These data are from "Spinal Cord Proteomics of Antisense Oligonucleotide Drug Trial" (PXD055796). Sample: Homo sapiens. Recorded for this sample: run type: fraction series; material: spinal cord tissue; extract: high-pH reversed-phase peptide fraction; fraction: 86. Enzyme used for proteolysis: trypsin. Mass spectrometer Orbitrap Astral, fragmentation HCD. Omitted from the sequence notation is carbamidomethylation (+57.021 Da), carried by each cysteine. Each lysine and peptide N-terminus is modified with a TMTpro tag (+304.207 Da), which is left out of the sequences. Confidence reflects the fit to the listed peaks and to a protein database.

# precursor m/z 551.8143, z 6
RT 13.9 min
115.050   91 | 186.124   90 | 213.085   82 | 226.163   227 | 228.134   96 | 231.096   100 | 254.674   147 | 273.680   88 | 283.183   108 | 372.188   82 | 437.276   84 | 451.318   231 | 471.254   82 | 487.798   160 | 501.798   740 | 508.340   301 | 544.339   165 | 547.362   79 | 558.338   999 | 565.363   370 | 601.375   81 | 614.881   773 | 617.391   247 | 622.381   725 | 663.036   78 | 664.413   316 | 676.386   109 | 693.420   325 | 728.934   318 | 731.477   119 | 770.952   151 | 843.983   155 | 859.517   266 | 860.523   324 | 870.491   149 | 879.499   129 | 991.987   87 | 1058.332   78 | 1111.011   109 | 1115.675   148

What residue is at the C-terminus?
Lysine (K)

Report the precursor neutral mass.
M = (m/z − 1.00728) × 6 = 3304.842 Da.

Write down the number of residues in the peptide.
27 amino acid residues.

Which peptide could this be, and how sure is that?
RAELVEIIVETEAQTGVSGINVAGGGK
Reliability: very high
Alternative assignments: -

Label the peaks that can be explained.
int GG (115.050), int ET-H2O (213.085), y1++ (226.163), int IN (228.134), int ET (231.096), y2++ (254.674), y3++ (283.183), int SGIN (372.188), b5++ (437.276), y1 (451.318), b6++ (501.798), y2 (508.340), b7++ (558.338), y3 (565.363), b8++ (614.881), y4 (622.381), b9++ (664.413), y5-NH3 (676.386), y5 (693.420), b10++ (728.934), b11-NH3++ (770.952), b12++ (843.983), b13-H2O++ (870.491), b13++ (879.499), b7 (1115.675)

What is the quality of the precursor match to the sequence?
Calc. m/z 551.8154, error -2.0 ppm.

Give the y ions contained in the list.
y1, y2, y3, y4 and y5.

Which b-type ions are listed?
b5, b6, b7, b8, b9, b10, b12 and b13.

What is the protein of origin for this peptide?
Periaxin (PRX, Q9BXM0), residues 13 to 39.